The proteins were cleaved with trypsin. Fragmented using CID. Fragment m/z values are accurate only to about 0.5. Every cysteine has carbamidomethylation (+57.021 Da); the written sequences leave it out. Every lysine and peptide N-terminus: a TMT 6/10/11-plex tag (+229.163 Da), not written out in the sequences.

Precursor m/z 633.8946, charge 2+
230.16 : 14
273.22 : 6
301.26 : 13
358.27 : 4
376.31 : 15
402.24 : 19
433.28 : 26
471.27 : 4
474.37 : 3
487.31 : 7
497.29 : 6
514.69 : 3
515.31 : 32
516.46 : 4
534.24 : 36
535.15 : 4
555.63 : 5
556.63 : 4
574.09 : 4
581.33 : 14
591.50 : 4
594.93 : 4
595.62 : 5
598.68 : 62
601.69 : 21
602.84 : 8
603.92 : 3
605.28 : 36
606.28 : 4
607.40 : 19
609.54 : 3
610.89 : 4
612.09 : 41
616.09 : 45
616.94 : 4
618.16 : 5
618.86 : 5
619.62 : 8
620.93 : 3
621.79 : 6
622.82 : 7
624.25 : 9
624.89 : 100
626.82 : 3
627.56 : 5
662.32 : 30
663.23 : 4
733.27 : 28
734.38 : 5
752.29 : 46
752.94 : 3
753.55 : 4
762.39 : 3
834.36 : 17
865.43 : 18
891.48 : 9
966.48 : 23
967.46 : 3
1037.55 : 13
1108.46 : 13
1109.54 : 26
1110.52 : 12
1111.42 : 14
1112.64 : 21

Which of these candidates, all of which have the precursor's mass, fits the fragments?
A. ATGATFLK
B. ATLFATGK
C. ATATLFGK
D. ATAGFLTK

Best fit: B
Series b and y, matched ions: 7 for A, 14 for B, 9 for C and 7 for D.

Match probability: 0.99
Peak identities: 273.22 = a1, 301.26 = b1, 358.27 = y1-H2O, 376.31 = y1, 402.24 = b2, 433.28 = y2, 487.31 = a3, 497.29 = b3-H2O, 515.31 = b3, 516.46 = b3 iso1, 534.24 = y3, 535.15 = y3 iso1, 605.28 = y4, 606.28 = y4 iso1, 624.89 = precursor-H2O 2+, 662.32 = b4, 663.23 = b4 iso1, 733.27 = b5, 752.29 = y5, 834.36 = b6, 865.43 = y6, 891.48 = b7, 966.48 = y7, 967.46 = y7 iso1